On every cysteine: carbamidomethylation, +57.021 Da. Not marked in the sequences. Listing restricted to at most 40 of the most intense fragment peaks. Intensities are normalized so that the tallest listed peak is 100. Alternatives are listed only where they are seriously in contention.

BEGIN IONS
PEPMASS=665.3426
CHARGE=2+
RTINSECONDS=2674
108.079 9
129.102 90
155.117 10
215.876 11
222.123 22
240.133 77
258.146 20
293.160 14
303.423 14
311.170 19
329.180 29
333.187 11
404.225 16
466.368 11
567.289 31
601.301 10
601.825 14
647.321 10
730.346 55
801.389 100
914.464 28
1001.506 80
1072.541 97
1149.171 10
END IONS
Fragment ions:
- y3 +ASR, 333.187
- y4 +A, 404.225
- y5 +Y, 567.289
- y6 +Y, 730.346
- y7 +A, 801.389
- y8 +L, 914.464
- y9 +S, 1001.506
- y10 +A, 1072.541
- b2 +EK, 258.146
- b3 +A, 329.180
- b2-H2O, 240.133
- b3-H2O, 311.170
Best hit: EKASLAYYAASR
Probability: 99%
PTMs: none | Elemental formula: C59H92N16O19 | Monoisotopic mass: 1328.6725 Da | Error: -1.4 ppm | Bond coverage: 8 of 11 | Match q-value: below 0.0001 | Source protein: Metalloprotease (BATR1942_06230, A0ABM5LWT2) | Location: 298-309 | Observed mass: 1328.671 Da

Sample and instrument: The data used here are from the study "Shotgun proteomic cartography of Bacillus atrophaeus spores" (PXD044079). The biological material was derived from Bacillus atrophaeus ATCC 9372. Recorded for this sample: strain: ATCC 9372; material: spores; extract: SDS-PAGE single band, trypsin digest. Cleavage enzyme: trypsin. Tandem mass spectra were obtained on Q Exactive HF.